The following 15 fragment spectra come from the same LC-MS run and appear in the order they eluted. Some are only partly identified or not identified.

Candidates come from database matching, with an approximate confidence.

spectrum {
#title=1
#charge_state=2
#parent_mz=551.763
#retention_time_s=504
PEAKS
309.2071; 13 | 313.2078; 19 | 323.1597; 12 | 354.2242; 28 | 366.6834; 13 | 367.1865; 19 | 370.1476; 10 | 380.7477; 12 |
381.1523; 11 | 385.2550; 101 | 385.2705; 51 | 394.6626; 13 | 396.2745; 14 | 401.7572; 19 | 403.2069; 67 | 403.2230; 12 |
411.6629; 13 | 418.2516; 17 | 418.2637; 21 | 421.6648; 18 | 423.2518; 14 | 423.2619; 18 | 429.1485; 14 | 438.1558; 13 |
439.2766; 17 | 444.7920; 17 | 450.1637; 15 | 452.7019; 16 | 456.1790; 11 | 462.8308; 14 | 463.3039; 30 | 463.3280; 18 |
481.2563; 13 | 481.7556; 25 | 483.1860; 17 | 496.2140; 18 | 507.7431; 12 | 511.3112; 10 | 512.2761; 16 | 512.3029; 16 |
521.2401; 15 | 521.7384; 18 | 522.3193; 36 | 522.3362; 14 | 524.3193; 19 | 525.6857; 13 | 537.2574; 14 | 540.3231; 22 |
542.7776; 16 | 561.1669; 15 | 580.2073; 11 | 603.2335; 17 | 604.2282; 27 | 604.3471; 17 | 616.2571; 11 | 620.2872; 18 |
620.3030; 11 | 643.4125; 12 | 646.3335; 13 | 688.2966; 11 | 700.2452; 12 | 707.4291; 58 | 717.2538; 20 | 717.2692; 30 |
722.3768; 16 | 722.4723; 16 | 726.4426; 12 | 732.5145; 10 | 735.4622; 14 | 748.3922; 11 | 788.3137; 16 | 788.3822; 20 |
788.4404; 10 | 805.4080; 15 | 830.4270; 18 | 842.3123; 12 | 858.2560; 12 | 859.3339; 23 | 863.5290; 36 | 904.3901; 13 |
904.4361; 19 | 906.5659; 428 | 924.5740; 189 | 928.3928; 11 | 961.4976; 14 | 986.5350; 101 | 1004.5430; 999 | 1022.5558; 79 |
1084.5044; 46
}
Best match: AKT[Phospho]RT[Phospho]PLR (90%)
Identified fragments:
b3: 381.1523
y3: 385.2550
y6-H3PO4^2: 403.2069
b4-H3PO4: 439.2766
b4: 537.2574
b5-H3PO4: 620.2872
b5-H2O: 700.2452
y5: 722.3768
y6-H3PO4: 805.4080
b7-H3PO4: 830.4270
b7: 928.3928

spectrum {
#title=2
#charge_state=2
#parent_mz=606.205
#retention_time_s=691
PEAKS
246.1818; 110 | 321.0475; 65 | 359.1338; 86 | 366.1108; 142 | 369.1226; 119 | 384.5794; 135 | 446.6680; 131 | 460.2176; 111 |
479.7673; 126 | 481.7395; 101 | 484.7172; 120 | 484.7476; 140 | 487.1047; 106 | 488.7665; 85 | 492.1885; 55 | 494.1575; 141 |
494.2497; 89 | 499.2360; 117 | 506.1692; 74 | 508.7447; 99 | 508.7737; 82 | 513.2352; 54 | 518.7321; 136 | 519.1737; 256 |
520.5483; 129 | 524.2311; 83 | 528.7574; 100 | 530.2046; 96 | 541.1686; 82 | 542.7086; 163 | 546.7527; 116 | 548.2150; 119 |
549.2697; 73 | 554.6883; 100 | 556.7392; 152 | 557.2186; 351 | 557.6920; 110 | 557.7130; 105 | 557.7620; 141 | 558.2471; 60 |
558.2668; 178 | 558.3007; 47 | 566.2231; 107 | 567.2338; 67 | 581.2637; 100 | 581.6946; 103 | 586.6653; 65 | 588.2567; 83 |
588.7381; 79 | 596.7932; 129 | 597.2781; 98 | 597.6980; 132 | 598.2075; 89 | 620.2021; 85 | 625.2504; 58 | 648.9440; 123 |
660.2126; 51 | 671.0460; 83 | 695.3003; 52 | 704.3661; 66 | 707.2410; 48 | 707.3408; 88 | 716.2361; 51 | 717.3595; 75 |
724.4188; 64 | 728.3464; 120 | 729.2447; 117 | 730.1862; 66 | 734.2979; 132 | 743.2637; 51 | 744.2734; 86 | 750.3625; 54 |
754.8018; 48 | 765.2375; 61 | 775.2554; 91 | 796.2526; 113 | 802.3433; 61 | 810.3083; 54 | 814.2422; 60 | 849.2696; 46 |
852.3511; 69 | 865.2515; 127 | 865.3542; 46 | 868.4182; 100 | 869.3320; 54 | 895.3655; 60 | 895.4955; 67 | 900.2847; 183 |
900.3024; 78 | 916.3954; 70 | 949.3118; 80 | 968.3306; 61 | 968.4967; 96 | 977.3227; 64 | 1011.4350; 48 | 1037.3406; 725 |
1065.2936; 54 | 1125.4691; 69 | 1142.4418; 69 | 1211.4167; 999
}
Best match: SSHS[Phospho]LDY[Phospho]DK (95%)
Identified fragments:
y7^2: 519.1737
p-H3PO4^2: 557.2186
p-NH3^2: 597.6980
y4: 620.2021
b6: 707.2410
y6: 900.2847
y7: 1037.3406
b8: 1065.2936

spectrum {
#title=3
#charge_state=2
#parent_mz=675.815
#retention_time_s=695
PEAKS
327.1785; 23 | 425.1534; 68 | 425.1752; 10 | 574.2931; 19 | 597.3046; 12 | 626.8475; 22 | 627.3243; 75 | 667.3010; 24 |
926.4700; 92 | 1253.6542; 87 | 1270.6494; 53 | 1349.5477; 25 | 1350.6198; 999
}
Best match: SRT[Phospho]PPSAPSQSR (45%); or S[Phospho]RTPPSAPSQSR (15%)
Identified fragments (first sequence):
b3-H3PO4: 327.1785
b3: 425.1534
y5: 574.2931
y6-H2O: 627.3243
p-NH3^2: 667.3010
y9: 926.4700
p: 1350.6198

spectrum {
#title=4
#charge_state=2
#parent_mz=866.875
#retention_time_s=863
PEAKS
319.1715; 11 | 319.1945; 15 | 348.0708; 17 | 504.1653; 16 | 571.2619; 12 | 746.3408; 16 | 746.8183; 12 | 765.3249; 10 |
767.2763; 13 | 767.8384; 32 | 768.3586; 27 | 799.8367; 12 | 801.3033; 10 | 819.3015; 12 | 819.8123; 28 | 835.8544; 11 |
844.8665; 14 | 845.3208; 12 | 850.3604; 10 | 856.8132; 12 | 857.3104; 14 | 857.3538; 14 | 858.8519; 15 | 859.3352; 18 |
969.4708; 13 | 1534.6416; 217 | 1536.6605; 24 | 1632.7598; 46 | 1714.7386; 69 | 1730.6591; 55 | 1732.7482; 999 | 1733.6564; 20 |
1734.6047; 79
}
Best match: TPHY[Phospho]GSQTPLHDGSR (35%); or TPHYGSQT[Phospho]PLHDGSR (15%); or TPHYGS[Phospho]QTPLHDGSR (5%)
Identified fragments (first sequence):
y3: 319.1715
y5: 571.2619
y13^2: 767.8384
y13: 1534.6416
p: 1732.7482

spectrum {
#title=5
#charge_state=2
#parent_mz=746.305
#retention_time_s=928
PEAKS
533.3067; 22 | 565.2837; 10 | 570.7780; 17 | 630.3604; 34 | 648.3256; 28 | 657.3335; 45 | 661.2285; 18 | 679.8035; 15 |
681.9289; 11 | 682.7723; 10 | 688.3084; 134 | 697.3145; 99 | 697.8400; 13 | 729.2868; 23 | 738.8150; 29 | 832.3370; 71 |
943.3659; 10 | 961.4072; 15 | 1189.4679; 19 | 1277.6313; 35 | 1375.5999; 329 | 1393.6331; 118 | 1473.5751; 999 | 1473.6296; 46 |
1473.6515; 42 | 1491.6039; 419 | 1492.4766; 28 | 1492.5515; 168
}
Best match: QGS[Phospho]GRES[Phospho]PSLASR (55%)
Identified fragments:
y5: 533.3067
y6: 630.3604
p-H3PO4^2: 697.3145
p: 1491.6039

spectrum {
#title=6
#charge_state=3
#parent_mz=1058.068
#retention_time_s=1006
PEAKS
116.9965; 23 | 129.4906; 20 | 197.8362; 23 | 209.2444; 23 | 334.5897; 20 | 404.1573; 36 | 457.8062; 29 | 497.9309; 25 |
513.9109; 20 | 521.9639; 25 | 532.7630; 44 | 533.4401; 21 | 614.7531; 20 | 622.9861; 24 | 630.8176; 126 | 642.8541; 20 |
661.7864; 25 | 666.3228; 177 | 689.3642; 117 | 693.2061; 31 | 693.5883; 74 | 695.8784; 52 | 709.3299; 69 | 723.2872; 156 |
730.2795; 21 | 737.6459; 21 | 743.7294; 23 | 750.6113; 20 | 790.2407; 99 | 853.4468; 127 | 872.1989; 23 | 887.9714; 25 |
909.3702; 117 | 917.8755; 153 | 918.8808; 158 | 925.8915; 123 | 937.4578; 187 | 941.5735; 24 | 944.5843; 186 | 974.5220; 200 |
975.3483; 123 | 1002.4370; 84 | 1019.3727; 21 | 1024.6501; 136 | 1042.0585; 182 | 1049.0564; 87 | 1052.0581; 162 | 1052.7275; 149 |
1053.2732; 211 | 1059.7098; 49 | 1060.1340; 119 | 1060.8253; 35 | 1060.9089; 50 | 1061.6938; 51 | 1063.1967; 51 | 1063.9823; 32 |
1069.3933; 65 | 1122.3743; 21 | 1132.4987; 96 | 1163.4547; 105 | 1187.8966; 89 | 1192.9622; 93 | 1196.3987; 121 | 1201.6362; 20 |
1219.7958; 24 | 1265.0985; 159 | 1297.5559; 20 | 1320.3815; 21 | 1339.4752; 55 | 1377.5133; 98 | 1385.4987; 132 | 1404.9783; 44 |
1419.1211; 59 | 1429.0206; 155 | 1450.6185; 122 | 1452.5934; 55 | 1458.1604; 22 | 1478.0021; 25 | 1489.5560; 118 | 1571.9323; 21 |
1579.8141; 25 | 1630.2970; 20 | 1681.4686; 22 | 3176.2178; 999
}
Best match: SGGNSY[Phospho]GSGGASYNPGSHGGY[Phospho]GGGSGGGSSYQGK (20%); or SGGNSY[Phospho]GSGGASYNPGSHGGYGGGSGGGSSY[Phospho]QGK (10%); or SGGNSY[Phospho]GSGGASY[Phospho]NPGSHGGYGGGSGGGSSYQGK (10%); or SGGNSY[Phospho]GSGGASYNPGSHGGYGGGSGGGSS[Phospho]YQGK (5%)
Identified fragments (first sequence):
b8: 790.2407
p-H2O^3: 1052.0581
y25^2: 1163.4547
b14: 1339.4752
y29^2: 1385.4987
y30^2: 1429.0206

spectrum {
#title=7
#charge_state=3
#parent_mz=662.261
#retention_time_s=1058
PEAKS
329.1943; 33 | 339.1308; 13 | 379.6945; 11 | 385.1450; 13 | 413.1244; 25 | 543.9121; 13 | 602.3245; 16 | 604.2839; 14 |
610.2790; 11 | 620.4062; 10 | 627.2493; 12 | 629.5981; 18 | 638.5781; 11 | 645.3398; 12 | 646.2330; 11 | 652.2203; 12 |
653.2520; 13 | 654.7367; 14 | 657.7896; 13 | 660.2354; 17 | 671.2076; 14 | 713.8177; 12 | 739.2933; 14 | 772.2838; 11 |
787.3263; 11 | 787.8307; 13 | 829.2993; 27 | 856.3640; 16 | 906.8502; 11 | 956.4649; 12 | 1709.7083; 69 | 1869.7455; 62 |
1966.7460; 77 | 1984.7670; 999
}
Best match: DC[Carbamidomethyl]HEEVY[Phospho]AGSHQYPGR (55%); or DC[Carbamidomethyl]HEEVYAGSHQY[Phospho]PGR (30%)
Identified fragments (first sequence):
y3: 329.1943
b3: 413.1244
p-H3PO4^3: 629.5981
y11^2: 657.7896
b5: 671.2076
y14: 1709.7083
y15: 1869.7455
p: 1984.7670

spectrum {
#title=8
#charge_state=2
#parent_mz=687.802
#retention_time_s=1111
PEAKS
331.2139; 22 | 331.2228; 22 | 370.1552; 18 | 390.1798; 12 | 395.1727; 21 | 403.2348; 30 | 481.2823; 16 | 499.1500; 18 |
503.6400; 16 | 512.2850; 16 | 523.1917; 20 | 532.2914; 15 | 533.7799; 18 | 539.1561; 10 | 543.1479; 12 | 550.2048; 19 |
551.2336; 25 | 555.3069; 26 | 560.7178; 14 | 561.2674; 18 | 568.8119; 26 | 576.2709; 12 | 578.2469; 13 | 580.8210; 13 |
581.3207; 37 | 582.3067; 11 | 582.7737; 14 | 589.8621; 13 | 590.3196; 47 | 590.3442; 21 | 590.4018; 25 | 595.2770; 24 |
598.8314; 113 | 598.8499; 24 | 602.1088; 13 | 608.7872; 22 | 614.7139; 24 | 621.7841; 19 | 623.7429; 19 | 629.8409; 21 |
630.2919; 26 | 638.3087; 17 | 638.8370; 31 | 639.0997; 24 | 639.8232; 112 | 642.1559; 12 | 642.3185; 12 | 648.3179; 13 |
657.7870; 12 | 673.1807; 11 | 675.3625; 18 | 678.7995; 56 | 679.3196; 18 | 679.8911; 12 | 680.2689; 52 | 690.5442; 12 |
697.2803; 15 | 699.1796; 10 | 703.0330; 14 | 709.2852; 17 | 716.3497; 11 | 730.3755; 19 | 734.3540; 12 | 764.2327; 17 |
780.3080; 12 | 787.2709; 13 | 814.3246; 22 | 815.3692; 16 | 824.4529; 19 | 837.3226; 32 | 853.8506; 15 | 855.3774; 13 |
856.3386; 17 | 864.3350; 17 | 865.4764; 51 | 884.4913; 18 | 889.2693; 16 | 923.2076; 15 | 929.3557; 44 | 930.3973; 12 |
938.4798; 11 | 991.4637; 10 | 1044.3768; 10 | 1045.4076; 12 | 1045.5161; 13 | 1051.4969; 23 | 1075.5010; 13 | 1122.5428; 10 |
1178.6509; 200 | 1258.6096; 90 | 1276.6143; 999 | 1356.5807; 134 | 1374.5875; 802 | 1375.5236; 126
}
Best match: [Acetyl]-FSWLGT[Phospho]DDRR (75%)
Identified fragments:
y2: 331.2228
y4: 561.2674
b4: 576.2709
p-H2O^2: 678.7995
b6-H3PO4: 716.3497
b6: 814.3246
b7: 929.3557
b8: 1044.3768
p: 1374.5875

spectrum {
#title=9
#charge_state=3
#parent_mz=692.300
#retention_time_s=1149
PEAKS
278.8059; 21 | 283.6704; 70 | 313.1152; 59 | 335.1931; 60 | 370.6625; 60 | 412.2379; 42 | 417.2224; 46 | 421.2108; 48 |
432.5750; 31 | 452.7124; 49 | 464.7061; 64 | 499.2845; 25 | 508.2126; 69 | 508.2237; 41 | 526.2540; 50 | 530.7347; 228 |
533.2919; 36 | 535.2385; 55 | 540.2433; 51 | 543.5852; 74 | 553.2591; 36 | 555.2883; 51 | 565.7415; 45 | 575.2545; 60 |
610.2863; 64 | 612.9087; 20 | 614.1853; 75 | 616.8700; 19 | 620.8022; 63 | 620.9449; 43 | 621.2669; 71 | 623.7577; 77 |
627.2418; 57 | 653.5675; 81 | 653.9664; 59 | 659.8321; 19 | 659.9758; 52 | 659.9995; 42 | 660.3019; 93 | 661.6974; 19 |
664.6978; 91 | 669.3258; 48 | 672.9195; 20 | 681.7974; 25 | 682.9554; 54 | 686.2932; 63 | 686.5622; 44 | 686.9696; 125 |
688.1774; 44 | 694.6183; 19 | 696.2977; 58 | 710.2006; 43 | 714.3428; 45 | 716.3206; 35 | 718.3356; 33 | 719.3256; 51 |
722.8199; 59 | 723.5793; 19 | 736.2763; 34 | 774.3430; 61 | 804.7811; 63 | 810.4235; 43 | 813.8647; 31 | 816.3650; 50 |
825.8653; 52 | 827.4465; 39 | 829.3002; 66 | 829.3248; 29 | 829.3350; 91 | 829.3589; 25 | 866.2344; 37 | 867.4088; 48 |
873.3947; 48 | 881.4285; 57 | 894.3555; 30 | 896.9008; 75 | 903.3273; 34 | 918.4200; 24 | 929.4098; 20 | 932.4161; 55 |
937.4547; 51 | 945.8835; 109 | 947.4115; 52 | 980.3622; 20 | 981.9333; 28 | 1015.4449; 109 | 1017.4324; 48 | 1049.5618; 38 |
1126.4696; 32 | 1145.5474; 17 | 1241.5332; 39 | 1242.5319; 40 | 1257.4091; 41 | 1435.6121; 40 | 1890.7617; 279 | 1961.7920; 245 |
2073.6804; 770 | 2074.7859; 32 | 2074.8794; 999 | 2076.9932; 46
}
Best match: IAC[Carbamidomethyl]KS[Phospho]PPPESVDT[Phospho]PTSTK (98%)
Identified fragments:
y3: 335.1931
b8-H3PO4^2: 417.2224
internal PPPE: 421.2108
y8^2: 464.7061
y9^2: 508.2237
b9^2: 530.7347
y5: 533.2919
b10-NH3^2: 565.7415
y12-H3PO4^2: 620.8022
y11^2: 621.2669
y13-H3PO4^2: 669.3258
p-H2O^3: 686.2932
y6-H2O: 696.2977
b13-H3PO4^2: 722.8199
y7: 829.3350
y16-H3PO4^2: 896.9008
y17-H3PO4^2: 932.4161
y16^2: 945.8835
y9: 1015.4449
y10-H2O: 1126.4696
y11: 1241.5332
y11+i: 1242.5319
y13: 1435.6121
y16: 1890.7617
y17: 1961.7920
p: 2074.8794

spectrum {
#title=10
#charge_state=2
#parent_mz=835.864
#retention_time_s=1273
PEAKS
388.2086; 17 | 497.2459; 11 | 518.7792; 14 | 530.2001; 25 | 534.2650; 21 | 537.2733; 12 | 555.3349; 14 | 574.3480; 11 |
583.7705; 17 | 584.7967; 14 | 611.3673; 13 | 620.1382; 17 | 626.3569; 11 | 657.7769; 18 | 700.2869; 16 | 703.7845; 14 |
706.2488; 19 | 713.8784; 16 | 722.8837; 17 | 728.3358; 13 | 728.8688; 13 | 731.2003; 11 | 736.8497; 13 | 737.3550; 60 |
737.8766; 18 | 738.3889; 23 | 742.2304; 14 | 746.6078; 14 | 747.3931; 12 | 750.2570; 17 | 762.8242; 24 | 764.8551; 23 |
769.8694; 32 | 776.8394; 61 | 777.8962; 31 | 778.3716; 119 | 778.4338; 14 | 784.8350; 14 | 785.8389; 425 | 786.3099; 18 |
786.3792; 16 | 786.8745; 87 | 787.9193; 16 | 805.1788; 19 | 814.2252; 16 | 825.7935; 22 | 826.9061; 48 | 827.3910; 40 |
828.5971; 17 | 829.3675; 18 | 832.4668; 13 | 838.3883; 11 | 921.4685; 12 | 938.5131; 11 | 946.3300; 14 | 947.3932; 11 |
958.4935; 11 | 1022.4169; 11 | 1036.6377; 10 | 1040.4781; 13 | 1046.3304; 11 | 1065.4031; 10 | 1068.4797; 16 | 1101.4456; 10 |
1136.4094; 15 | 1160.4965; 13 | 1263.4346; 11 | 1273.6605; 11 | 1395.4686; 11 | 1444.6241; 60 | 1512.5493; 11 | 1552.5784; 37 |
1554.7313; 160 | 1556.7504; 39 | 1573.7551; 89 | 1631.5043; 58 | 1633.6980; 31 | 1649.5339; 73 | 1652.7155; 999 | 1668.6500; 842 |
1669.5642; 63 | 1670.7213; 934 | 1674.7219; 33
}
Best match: EPVANSRES[Phospho]S[Phospho]PLPK (35%); or EPVANS[Phospho]RESS[Phospho]PLPK (15%); or EPVANS[Phospho]RES[Phospho]SPLPK (10%)
Identified fragments (first sequence):
b7-NH3: 737.3550
b13^2: 762.8242
p-H3PO4^2: 786.8745
y9: 1160.4965
y12: 1444.6241
p: 1670.7213

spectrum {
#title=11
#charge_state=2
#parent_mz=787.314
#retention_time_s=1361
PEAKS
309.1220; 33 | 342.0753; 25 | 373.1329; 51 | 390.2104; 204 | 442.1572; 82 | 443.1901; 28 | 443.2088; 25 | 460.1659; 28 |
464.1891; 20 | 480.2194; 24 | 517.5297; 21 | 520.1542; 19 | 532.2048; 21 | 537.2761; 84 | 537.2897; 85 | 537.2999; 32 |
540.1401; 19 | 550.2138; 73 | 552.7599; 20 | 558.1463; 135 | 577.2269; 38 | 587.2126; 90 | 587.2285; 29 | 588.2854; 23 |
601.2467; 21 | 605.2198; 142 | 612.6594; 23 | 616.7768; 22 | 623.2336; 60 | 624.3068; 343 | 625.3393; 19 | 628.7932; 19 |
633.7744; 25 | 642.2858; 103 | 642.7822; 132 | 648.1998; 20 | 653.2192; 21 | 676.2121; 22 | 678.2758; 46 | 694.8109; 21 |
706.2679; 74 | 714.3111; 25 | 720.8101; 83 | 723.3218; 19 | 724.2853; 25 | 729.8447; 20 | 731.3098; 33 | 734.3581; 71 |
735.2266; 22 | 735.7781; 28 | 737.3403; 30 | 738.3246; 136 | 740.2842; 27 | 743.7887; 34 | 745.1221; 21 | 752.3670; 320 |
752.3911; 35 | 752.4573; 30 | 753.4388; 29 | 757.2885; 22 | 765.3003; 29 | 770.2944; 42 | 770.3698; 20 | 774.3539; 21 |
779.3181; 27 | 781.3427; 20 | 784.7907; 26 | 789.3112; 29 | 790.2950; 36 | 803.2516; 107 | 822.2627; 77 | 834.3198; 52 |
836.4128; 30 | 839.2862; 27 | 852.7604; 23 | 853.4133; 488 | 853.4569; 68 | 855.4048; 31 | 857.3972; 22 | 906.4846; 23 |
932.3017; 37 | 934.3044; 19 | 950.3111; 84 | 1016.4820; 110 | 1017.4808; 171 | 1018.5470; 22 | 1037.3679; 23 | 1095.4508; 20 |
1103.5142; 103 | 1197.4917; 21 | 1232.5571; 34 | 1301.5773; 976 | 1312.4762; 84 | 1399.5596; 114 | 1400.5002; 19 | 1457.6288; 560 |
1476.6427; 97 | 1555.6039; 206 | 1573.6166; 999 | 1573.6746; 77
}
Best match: SSS[Phospho]ESYTQSFQSR (98%)
Identified fragments:
b3: 342.0753
b4-H3PO4: 373.1329
y3: 390.2104
b5-H3PO4: 460.1659
y4: 537.2761
b5-H2O: 540.1401
b5: 558.1463
y10^2: 616.7768
b6-H3PO4: 623.2336
y5: 624.3068
y12-H3PO4^2: 694.8109
b7-H3PO4: 724.2853
y6-H2O: 734.3581
p-H3PO4^2: 738.3246
y12^2: 743.7887
y6: 752.3670
b7: 822.2627
y7: 853.4133
b8-H2O: 932.3017
b8: 950.3111
y8: 1016.4820
y9: 1103.5142
y10: 1232.5571
y11-H3PO4: 1301.5773
b11: 1312.4762
y11: 1399.5596
p: 1573.6166

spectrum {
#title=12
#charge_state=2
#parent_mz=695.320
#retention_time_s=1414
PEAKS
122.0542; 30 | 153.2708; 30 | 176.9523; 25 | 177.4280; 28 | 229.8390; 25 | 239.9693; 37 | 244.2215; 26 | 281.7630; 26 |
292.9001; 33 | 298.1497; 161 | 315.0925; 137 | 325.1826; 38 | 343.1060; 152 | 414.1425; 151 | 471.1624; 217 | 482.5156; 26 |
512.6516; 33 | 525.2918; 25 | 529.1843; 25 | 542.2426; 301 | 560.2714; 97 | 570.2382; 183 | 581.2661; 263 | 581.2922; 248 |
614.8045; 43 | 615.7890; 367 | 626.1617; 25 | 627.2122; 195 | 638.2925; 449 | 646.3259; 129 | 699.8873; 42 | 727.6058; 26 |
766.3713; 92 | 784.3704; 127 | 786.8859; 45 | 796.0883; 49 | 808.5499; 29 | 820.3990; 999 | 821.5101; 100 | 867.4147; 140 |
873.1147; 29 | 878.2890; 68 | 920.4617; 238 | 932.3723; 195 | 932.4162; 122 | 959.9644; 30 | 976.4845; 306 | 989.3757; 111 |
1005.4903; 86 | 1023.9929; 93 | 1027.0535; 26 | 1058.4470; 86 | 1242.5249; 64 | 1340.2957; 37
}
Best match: Y[Phospho]VAGVSQAMQQK (90%)
Identified fragments:
b2: 343.1060
b3: 414.1425
b4: 471.1624
b5: 570.2382
p-H3PO4^2: 646.3259
y7: 820.3990
y9: 976.4845

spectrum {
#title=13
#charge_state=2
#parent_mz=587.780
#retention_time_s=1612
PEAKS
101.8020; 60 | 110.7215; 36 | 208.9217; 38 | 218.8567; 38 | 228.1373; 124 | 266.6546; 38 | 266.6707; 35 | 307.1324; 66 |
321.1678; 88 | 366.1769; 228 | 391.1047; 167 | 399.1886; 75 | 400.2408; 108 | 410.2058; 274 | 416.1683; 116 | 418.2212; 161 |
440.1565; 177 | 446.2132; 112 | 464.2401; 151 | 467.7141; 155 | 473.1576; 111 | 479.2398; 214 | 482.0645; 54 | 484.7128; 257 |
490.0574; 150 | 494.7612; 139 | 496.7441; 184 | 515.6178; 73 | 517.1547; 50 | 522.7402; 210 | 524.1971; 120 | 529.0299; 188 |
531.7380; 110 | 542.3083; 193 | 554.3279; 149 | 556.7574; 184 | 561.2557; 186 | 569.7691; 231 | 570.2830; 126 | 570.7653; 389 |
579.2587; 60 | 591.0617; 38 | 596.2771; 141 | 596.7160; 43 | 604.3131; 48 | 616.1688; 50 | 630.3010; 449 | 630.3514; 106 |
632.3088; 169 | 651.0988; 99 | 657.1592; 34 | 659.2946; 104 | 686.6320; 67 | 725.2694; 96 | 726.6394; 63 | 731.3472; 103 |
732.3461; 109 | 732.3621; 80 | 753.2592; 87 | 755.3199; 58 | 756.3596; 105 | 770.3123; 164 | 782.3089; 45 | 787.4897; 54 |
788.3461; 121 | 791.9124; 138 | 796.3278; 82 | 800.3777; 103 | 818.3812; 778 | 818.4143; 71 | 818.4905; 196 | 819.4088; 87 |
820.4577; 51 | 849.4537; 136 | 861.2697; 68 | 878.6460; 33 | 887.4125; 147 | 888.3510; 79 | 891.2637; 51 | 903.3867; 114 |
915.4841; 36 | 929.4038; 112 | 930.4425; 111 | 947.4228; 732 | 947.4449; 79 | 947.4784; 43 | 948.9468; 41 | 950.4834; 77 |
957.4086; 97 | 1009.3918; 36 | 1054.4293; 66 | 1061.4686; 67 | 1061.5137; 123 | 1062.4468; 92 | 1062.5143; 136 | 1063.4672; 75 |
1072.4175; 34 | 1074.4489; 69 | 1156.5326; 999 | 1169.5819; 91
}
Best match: LNESTY[Phospho]VLR (99%)
Identified fragments:
b2: 228.1373
y5^2: 366.1769
p-NH3^2: 579.2587
y4: 630.3010
y5: 731.3472
y6-H2O: 800.3777
y6: 818.3812
y7-H2O: 929.4038
y7: 947.4228
y8: 1061.4686

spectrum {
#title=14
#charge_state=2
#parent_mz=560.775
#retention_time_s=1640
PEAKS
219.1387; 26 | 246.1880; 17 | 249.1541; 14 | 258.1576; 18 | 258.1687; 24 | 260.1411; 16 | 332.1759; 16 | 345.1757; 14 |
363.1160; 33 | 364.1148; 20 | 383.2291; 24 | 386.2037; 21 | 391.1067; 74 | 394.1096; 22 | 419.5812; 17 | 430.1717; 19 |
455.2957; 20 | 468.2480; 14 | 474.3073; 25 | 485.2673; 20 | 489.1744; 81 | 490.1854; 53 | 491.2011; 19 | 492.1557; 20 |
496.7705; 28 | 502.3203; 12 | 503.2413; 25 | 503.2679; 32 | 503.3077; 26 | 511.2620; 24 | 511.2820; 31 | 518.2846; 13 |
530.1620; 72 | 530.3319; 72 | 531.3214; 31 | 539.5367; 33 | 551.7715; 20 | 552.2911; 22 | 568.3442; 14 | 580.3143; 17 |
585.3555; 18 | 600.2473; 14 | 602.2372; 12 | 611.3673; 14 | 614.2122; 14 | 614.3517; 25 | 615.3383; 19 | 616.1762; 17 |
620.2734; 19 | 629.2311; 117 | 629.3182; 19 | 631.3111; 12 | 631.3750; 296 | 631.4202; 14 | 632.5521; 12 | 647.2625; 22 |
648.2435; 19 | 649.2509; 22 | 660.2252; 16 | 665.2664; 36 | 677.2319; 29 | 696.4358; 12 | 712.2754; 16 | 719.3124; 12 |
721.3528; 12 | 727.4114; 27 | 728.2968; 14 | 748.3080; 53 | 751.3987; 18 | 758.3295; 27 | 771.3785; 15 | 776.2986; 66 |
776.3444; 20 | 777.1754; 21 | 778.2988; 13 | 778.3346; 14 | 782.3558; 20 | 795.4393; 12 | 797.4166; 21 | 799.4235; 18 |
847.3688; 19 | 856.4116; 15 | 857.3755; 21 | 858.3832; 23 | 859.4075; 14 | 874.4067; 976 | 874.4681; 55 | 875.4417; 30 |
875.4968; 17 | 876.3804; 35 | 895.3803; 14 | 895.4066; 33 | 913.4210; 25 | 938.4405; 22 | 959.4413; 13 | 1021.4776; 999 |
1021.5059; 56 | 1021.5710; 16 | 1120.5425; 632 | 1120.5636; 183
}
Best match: VFY[Phospho]TGQVVK (99%)
Identified fragments:
internal TGQV: 386.2037
internal FY[Phospho]: 391.1067
y4-H2O: 455.2957
internal FY[Phospho]T: 492.1557
internal Y[Phospho]TGQ: 530.1620
y5: 530.3319
p-H2O^2: 551.7715
y6-NH3: 614.3517
y6: 631.3750
b5: 648.2435
a6: 748.3080
b6: 776.2986
y7-H2O: 856.4116
b7-H2O: 857.3755
b7-H2O+i: 858.3832
y7: 874.4067
y8: 1021.4776
p: 1120.5425

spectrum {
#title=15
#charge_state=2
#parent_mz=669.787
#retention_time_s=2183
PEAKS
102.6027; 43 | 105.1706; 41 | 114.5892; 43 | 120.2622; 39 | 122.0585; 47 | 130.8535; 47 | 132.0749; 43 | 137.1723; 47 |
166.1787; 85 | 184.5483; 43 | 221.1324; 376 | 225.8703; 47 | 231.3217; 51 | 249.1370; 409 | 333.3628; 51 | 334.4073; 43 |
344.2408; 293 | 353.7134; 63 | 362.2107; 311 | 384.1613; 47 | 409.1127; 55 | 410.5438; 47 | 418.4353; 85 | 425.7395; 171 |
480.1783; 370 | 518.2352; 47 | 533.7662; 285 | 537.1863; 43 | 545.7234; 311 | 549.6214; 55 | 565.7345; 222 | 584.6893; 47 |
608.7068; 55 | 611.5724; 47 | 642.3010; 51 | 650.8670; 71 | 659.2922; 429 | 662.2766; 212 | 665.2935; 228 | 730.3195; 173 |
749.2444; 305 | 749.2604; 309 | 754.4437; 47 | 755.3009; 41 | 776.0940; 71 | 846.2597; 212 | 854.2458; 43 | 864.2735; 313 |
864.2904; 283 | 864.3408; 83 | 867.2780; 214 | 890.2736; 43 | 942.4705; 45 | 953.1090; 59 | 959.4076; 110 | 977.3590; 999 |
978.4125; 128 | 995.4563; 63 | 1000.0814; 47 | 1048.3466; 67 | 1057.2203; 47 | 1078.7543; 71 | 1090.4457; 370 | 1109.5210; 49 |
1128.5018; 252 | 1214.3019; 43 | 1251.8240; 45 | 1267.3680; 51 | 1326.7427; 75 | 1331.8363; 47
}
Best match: TFLLDSDY[Phospho]ER (90%)
Identified fragments:
a2: 221.1324
b3: 362.2107
y7-H2O^2: 480.1783
y8^2: 545.7234
y5: 749.2444
y6-H2O: 846.2597
y6: 864.2735
y7: 977.3590
y8: 1090.4457

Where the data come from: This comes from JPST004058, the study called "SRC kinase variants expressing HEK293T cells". Organism of origin: Homo sapiens. Recorded for this sample: strain: HEK293T; material: cell lysate; extract: TiO2 phosphopeptide enrichment. enzyme=trypsin.